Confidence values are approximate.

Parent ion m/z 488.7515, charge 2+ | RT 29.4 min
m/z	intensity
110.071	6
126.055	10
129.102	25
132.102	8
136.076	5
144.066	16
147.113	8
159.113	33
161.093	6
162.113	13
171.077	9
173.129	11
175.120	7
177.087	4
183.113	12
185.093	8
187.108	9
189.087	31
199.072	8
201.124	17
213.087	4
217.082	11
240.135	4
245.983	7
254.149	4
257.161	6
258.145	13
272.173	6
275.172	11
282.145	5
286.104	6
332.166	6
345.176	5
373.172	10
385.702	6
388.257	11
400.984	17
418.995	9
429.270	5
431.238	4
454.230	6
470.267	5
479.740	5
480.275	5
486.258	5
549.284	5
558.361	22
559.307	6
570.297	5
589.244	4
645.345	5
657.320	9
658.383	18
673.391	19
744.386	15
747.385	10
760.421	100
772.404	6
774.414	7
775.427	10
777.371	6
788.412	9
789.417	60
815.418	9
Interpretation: DTSDGIIQK (confidence 99%)
Precursor mass error: +1.2 ppm | Share of listed intensity explained: 39% | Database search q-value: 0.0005 | Protein: Cyclic AMP-dependent transcription factor ATF-6 alpha (ATF6, P18850) | Measured neutral mass: 975.488 Da | Order taken from the database: G5-I6
Matched peaks: y1-H2O 129.102, y1 147.113, a2 189.087, b2-H2O 199.072, b2 217.082, y2-H2O 257.161, y2-NH3 258.145, y2 275.172, b3-H2O 286.104, int. SDGI 373.172, y3 388.257, y8²⁺ 431.238, y5 558.361, b6 589.244, y6 673.391, y7 760.421

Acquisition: The sample was taken from Homo sapiens. Sample details: material: primary tumor tissue (colon); clinical group: colorectal adenocarcinoma; extract: HLA class I peptides (W6/32 immunoprecipitation). The spectra come from peptides that were not subjected to protease digestion. Which instrument? Orbitrap Ascend.